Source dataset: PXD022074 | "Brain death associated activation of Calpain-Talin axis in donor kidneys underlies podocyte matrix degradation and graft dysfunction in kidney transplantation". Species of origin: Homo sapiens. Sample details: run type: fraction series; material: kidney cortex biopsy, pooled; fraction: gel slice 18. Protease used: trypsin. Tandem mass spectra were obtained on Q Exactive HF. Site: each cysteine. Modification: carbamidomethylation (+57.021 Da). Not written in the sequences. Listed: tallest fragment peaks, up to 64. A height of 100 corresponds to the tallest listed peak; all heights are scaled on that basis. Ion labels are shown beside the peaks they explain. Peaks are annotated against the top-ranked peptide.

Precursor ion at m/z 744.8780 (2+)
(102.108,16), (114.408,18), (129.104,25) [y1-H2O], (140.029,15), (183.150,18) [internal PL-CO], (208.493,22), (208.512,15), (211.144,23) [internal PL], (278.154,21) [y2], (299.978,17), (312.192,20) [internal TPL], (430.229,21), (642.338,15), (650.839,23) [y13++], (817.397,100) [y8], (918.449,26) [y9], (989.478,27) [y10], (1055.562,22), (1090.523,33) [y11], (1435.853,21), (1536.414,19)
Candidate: STPLTATPGGRGDMK (90%)
Modifications: none | Calculated mass: 1487.7402 Da | Error: +0.8 ppm | Share of listed intensity explained: 61% | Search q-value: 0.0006 | Species: Homo sapiens | Observed mass: 1487.741 Da